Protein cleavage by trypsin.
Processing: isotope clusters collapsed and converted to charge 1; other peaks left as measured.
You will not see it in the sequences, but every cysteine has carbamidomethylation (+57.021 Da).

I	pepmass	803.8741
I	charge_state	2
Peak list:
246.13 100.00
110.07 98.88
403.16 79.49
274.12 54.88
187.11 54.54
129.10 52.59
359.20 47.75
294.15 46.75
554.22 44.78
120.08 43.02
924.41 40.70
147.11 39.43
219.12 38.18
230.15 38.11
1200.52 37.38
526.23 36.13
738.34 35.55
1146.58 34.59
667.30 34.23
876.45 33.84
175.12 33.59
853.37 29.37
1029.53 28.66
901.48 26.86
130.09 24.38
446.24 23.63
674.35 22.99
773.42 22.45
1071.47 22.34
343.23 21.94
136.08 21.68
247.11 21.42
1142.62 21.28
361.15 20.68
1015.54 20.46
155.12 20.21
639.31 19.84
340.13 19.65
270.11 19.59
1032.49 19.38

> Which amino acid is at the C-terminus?
Lysine (K)

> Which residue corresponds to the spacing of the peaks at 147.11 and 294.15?
The interval measures 147.04 and matches methionine (M) with oxidation, residue mass 147.04.

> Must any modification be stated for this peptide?
Yes. The peptide carries the following: oxidation on M13.

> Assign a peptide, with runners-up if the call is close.
DVSDHLADAFELM[+15.9949]K
Probability: 99%
Could also be: none close

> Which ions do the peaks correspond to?
Imm-H at 110.07, Imm-F at 120.08, y1-H2O at 129.10, y1-NH3 at 130.09, y1 at 147.11, a2 at 187.11, y2-CH4SO at 230.15, y2 at 294.15, SDH internal at 340.13, y3-CH4SO at 343.23, a5 at 526.23, b5 at 554.22, a6 at 639.31, b6 at 667.30, b7 at 738.34, b8 at 853.37, y8-CH4SO at 876.45, b9 at 924.41, b10 at 1071.47, b11 at 1200.52

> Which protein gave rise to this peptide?
Beta-hexosaminidase (fdl, B1P868, Spodoptera frugiperda), residues 133 to 146.

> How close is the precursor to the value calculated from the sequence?
Since the calculated m/z is 803.8745, the error works out to -0.5 ppm.

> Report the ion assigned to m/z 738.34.
The peak at m/z 738.34 belongs to b7, i.e. the first 7 residues (DVSDHLA), charge 1+.